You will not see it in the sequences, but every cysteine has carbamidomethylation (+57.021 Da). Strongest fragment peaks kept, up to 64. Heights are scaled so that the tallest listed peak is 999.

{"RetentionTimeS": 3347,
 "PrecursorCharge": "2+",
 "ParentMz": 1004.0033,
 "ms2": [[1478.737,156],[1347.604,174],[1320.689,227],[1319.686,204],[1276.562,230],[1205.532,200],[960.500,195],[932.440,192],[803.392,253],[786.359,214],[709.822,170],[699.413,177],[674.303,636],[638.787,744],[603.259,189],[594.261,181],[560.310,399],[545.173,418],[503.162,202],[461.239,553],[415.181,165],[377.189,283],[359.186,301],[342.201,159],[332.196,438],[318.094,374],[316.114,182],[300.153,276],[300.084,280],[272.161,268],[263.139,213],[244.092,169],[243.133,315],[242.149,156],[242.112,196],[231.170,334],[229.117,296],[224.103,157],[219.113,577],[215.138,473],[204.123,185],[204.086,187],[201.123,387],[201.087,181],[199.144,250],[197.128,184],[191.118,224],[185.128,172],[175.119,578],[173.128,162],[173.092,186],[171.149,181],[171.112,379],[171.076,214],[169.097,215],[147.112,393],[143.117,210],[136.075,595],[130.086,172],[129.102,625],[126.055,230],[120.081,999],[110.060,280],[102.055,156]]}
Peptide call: AFLEVNEEGSEAAASTAVVI (0.99)
Chemical formula: C87H139N21O33 | Monoisotopic mass: 2005.9844 Da | Share of listed intensity explained: 30% | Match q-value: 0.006 | Protein match: Antithrombin-III (SERPINC1, P01008) | Protein positions: 403-422 | Measured neutral mass: 2005.992 Da | Residues whose order the peaks leave open: A1-F2, N6-E7, G9-E11, A14-V18, V19-I20
Peak annotations: 102.06 imm E, 120.08 imm F, 191.12 a2, 219.11 b2, 231.17 y2, 272.16 internal-TAV, 316.11 internal-EEG, 332.20 b3, 342.20 internal-LEV, 461.24 b4, 560.31 b5, 786.36 b7-NH3, 803.39 b7, 932.44 b8, 1205.53 b11, 1276.56 b12, 1347.60 b13

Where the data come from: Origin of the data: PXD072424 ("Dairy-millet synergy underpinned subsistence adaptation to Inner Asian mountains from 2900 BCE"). The sample derives from Homo sapiens. Sample details: material: dental calculus; extract: EDTA demineralization, FASP tryptic digest. Proteins were proteolysed with trypsin. The instrument was Q Exactive HF.